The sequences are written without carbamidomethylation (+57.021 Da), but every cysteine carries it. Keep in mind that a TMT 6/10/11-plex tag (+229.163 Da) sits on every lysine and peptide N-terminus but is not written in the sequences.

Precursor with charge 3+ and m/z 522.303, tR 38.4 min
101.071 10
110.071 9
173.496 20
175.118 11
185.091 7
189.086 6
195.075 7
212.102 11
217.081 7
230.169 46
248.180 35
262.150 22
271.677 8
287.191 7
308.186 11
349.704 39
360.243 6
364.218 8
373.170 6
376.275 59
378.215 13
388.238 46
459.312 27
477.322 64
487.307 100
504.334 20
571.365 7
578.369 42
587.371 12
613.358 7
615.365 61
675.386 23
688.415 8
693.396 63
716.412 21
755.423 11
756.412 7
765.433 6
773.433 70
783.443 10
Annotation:
101.071	imm(Q)
189.086	int. DT-CO
217.081	int. DT
230.169	whole tag
287.191	b1
360.243	a2
373.170	int. TGVD
376.275	y1
388.238	b2
459.312	a3
477.322	y2
487.307	b3
578.369	y3
587.371	a4
615.365	b4
675.386	y4-H2O
688.415	a5
693.396	y4
716.412	b5
755.423	b6-H2O
756.412	b6-NH3
773.433	b6
Likeliest peptide: GTVQTGVDTTK
Posterior probability: 99%
Runners-up: none close
Mods: only the fixed ones
Calculated mass: 1563.8874 Da
Explained intensity: 74%
Backbone bonds with an ion: 10 of 10
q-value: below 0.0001
Observed mass: 1563.887 Da
Order not fixed by the main ion series: none

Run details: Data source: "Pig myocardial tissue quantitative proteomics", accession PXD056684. Taxonomy: Sus scrofa domesticus. The protein sample was treated with trypsin for digestion. Spectra were acquired by HCD fragmentation; the instrument was Orbitrap Fusion.